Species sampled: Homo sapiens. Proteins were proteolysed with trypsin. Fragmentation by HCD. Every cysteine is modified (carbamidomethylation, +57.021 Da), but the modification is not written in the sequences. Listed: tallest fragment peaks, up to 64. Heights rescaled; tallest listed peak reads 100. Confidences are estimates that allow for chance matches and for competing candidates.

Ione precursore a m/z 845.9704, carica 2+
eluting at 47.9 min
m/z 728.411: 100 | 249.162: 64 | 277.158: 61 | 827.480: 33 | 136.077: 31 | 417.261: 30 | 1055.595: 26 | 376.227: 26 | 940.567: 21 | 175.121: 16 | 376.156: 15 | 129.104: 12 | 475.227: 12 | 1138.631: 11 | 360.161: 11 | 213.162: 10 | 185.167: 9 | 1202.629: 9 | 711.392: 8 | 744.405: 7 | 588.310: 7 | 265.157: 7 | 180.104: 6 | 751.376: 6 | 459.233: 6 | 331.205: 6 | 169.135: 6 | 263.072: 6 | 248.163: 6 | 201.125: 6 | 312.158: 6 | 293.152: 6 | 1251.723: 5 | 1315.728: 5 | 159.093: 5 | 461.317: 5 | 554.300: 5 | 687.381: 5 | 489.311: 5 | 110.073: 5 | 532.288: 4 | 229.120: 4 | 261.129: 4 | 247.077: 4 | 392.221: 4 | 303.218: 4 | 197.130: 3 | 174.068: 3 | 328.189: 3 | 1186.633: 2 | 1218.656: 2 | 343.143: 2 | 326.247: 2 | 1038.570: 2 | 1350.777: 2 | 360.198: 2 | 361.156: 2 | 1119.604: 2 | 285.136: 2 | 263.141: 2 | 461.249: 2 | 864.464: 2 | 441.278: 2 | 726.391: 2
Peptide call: YIVLM[Oxidation]DIVPVDNKR, very strong, 99%
Chemical formula: C76H127N19O22S; Calculated mass: 1689.9124 Da; Backbone bonds with an ion: 11 of 13; From protein: T-box transcription factor TBX20 (TBX20, Q9UMR3); Neutral mass: 1689.926 Da
Peak labels:
- 136.077: imm. Y
- 169.135: VP-CO internal
- 175.121: y1
- 185.167: IV-CO internal
- 197.130: VP internal
- 201.125: DI-CO internal
- 213.162: IV internal
- 229.120: DI internal
- 249.162: a2
- 261.129: LM[Oxidation] internal
- 263.072: M[Oxidation]D internal
- 277.158: b2
- 303.218: y2
- 312.158: PVD internal
- 326.247: IVL internal
- 328.189: DIV internal
- 360.198: VLM[Oxidation] internal
- 376.156: LM[Oxidation]D internal
- 376.227: b3
- 417.261: y3
- 461.317: a4
- 475.227: VLM[Oxidation]D internal
- 489.311: b4
- 532.288: y4
- 554.300: PVDNK internal
- 687.381: b6-CH4SO
- 711.392: y6-NH3
- 728.411: y6
- 751.376: b6
- 827.480: y7
- 864.464: b7
- 940.567: y8
- 1038.570: y9-NH3
- 1055.595: y9
- 1138.631: y10-CH4SO
- 1202.629: y10
- 1251.723: y11-CH4SO
- 1315.728: y11